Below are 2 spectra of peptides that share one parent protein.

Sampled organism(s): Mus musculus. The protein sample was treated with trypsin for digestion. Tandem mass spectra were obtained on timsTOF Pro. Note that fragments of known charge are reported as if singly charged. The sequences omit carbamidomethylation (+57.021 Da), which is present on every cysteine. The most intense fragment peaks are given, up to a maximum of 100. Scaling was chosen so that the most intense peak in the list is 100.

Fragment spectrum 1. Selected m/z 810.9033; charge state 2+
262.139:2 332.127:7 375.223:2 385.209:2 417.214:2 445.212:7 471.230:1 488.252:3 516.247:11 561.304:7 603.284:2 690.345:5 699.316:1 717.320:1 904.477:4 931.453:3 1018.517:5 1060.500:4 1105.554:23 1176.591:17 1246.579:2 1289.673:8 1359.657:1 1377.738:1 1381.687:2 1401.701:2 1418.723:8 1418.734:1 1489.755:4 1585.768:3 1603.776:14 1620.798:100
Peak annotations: 262.139 = y2, 375.223 = y3, 561.304 = y4, 690.345 = y5, 904.477 = y6, 1018.517 = y7, 1105.554 = y8, 1176.591 = y9, 1289.673 = y10, 1418.723 = y11, 1489.755 = y12, 332.127 = b3, 445.212 = b4, 516.247 = b5, 603.284 = b6, 717.320 = b7, 931.453 = b8, 1060.500 = b9, 1246.579 = b10, 1359.657 = b11, 1401.701 = y11-NH3, 699.316 = b7-H2O, 417.214 = a4, 488.252 = a5, 1620.798 = p, 385.209 = internal AELA
Interpretation: MAELASNK(+86.04)EWLDK
Assignment confidence: 90%
Also possible: -

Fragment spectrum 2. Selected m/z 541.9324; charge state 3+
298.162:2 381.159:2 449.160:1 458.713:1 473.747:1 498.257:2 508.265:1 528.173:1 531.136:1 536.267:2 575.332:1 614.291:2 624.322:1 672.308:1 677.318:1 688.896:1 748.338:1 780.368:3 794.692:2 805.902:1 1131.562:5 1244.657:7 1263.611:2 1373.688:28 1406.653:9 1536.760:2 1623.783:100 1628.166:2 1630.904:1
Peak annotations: 780.368 = y6, 1131.562 = y8, 1244.657 = y9, 1373.688 = y10, 1536.760 = y11, 1406.653 = b10, 536.267 = p-NH3(3+), 1623.783 = p
Interpretation: SYELHK(+86.04)FYHDAK
Assignment confidence: 90%
Also possible: -

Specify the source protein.
Spectrin beta chain, non-erythrocytic 1 (Sptbn1, Q62261).